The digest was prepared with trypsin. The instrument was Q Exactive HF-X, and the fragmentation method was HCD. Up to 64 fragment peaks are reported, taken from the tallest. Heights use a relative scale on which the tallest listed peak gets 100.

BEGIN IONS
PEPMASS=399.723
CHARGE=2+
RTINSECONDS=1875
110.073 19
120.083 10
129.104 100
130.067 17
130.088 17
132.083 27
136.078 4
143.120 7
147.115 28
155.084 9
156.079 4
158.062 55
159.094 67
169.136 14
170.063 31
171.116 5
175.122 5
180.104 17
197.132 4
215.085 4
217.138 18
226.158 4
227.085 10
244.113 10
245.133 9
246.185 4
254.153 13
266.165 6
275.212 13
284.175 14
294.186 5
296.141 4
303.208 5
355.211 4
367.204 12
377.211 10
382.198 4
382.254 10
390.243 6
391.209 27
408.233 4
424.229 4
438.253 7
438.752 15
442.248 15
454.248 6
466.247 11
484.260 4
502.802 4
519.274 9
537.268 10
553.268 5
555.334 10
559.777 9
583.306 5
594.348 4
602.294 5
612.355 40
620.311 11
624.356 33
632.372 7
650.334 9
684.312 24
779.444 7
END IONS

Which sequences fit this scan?
WGISAHK
Est. probability: 0.99

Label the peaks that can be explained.
mz,ion
147.12,y1
284.18,y2
355.21,y3
442.25,y4
555.33,y5
612.36,y6
244.11,b2
129.10,y1-H2O
130.09,y1-NH3
266.17,y2-H2O
594.35,y6-H2O
391.21,prec-NH3++
296.14,int. SAH
110.07,H immonium
159.09,W immonium

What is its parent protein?
Mannose-6-phosphate isomerase (manA, A0A1D2LZA3, Brochothrix thermosphacta), residues 38 to 44.

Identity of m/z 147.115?
At m/z 147.115 the ion is y1, which denotes the last residue (K), charge 1+.